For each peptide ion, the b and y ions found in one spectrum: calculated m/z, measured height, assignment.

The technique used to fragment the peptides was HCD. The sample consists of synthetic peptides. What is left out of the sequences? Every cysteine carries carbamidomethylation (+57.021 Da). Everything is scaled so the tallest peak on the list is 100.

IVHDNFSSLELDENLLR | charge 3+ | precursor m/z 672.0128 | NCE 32
- [759.40,100] y6
- [872.48,69] y7
- [644.37,47] y5
- [1001.53,41] y8
- [175.12,35] y1
- [515.33,30] y4
- [1142.55,26] b10
- [900.42,22] b8
- [726.36,19] b6
- [288.20,17] y2
- [1013.51,11] b9
- [401.29,10] y3
- [579.29,9] b5
- [813.39,9] b7
- [350.22,6] b3
- [465.25,6] b4
- [1114.61,6] y9
- [213.16,4] b2
- [507.26,3] b9++
- [1201.64,3] y10
- [571.78,2] b10++
- [363.68,1] b6++
- [407.20,1] b7++
- [450.71,1] b8++

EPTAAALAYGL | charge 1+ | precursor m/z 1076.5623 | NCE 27
- [725.38,100] b8
- [654.35,79] b7
- [541.26,67] b6
- [888.45,39] b9
- [470.22,23] b5
- [945.47,13] b10
- [352.19,9] y3
- [399.19,6] b4
- [536.31,5] y5
- [607.34,4] y6
- [423.22,3] y4
- [328.15,2] b3
- [678.38,2] y7
- [749.42,1] y8

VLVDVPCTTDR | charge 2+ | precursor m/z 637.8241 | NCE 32
- [749.32,100] y6
- [213.16,45] b2
- [963.42,34] y8
- [1062.49,31] y9
- [848.39,22] y7
- [427.26,21] b4
- [375.17,14] y6++
- [175.12,12] y1
- [312.23,4] b3
- [492.24,4] y4
- [652.27,4] y5
- [424.70,3] y7++
- [526.32,2] b5
- [1175.57,2] y10
- [391.19,1] y3

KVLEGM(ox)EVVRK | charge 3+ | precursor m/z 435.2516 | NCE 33
- [402.28,100] y3
- [501.35,84] y4
- [630.39,83] y5
- [527.32,44] b5
- [538.79,40] y9++
- [834.45,37] y7
- [963.49,29] y8
- [417.73,22] y7++
- [147.11,21] y1
- [303.21,21] y2
- [482.25,21] y8++
- [588.33,16] y10++
- [251.18,11] y4++
- [777.43,11] y6
- [674.35,10] b6
- [803.40,10] b7
- [228.17,8] b2
- [341.25,8] b3
- [389.22,6] y6++
- [470.30,6] b4
- [201.64,3] y3++
- [235.65,3] b4++
- [315.70,3] y5++
- [337.68,3] b6++
- [1076.58,3] y9
- [264.16,2] b5++
- [579.32,2] b10++

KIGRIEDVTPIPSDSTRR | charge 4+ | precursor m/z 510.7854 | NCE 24
- [638.01,100] y17+++
- [514.78,83] y9++
- [600.32,67] y16+++
- [409.71,17] y7++

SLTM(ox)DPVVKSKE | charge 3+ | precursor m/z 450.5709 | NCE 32
- [393.74,100] y7++
- [786.47,83] y7
- [491.28,66] y4
- [590.35,61] y5
- [201.12,55] b2
- [575.29,52] y10++
- [363.19,42] y3
- [901.50,40] y8
- [276.16,22] y2
- [451.25,22] y8++
- [524.77,21] y9++
- [148.06,20] y1
- [689.42,16] y6
- [295.68,6] y5++
- [302.17,6] b3
- [564.23,4] b5
- [246.14,3] y4++
- [661.29,2] b6
- [1048.53,2] y9
- [494.26,1] b9++
- [601.83,1] b11++

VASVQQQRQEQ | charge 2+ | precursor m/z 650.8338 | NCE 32
- [944.45,100] y7
- [816.40,63] y6
- [171.11,50] b2
- [258.14,44] b3
- [1130.55,44] y9
- [688.34,36] y5
- [1043.52,27] y8
- [560.28,23] y4
- [897.49,9] b8

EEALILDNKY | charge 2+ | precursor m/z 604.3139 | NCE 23
- [652.33,100] y5
- [765.41,71] y6
- [539.25,33] y4
- [949.54,26] y8
- [443.21,21] b4
- [330.13,20] b3
- [878.50,19] y7
- [259.09,16] b2
- [556.30,16] b5
- [424.22,12] y3
- [182.08,10] y1
- [669.38,6] b6
- [310.18,4] y2
- [439.75,3] y7++
- [1026.55,3] b9
- [383.21,2] y6++
- [475.27,2] y8++
- [513.78,2] b9++
- [784.41,2] b7
- [898.45,1] b8

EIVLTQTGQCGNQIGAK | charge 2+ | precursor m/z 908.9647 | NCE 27
- [1133.54,100] y11
- [1032.49,99] y10
- [1362.64,89] y13
- [342.20,77] b3
- [243.13,63] b2
- [275.17,58] y3
- [1261.60,50] y12
- [847.41,41] y8
- [1475.73,33] y14
- [687.38,27] y7
- [388.26,21] y4
- [455.29,19] b4
- [681.83,15] y13++
- [556.33,14] b5
- [738.37,14] y14++
- [975.47,13] y9
- [147.11,10] y1
- [516.31,9] y5
- [218.15,8] y2
- [785.44,8] b7
- [631.30,7] y12++
- [787.90,7] y15++
- [1574.80,7] y15
- [630.36,6] y6
- [684.39,5] b6
- [1429.67,4] b13
- [567.27,2] y11++
- [1130.55,2] b10
- [1301.62,2] b12
- [1542.76,2] b14

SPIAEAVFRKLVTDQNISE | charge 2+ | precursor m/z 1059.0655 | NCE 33
- [885.48,100] b16++
- [1311.78,65] b12
- [369.21,63] b4
- [185.09,60] b2
- [298.18,58] b3
- [569.29,51] b6
- [498.26,48] b5
- [1212.71,47] b11
- [1527.85,44] b14
- [764.43,43] b14++
- [1099.63,32] b10
- [971.53,31] b9
- [668.36,28] b7
- [942.02,26] b17++
- [828.46,24] b15++
- [235.09,22] y2
- [1449.77,21] y12
- [1302.70,17] y11
- [1619.88,17] y14
- [606.86,15] b11++
- [1412.83,15] b13
- [985.54,14] b18++
- [1548.84,14] y13
- [1655.91,12] b15
- [1819.95,12] y16
- [1748.92,11] y15
- [590.28,10] y5
- [148.06,9] y1
- [656.39,9] b12++
- [706.92,9] b13++
- [815.43,8] b8
- [910.48,7] y16++
- [462.22,6] y4
- [1146.60,6] y10
- [1769.95,6] b16
- [348.18,5] y3
- [550.32,4] b10++
- [806.35,4] y7
- [905.42,4] y8
- [1015.55,4] y18++
- [1933.04,3] y17

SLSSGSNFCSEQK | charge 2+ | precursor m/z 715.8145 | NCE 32
- [201.12,100] b2
- [1230.51,89] y11
- [651.28,59] y5
- [1056.44,58] y9
- [1143.47,51] y10
- [798.35,44] y6
- [491.25,41] y4
- [912.39,31] y7
- [999.42,31] y8
- [288.16,22] b3
- [275.17,19] y2
- [147.11,16] y1
- [404.21,10] y3
- [615.76,6] y11++
- [572.24,4] y10++
- [780.35,4] b8
- [528.72,3] y9++
- [375.19,2] b4
- [432.21,2] b5
- [399.68,1] y6++
- [456.70,1] y7++

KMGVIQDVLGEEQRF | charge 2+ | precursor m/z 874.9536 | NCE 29
- [765.35,100] y6
- [878.44,83] y7
- [1220.59,83] y10
- [977.51,67] y8
- [1092.53,58] y9
- [416.23,50] b4
- [450.25,50] y3
- [529.32,50] b5
- [1333.67,50] y11
- [772.40,42] b7
- [579.29,33] y4
- [984.55,33] b9
- [260.14,25] b2
- [792.41,25] b14++
- [871.47,25] b8
- [657.38,17] b6
- [810.91,17] y14++
- [708.33,8] y5
- [1170.62,8] b11
- [1489.76,8] y13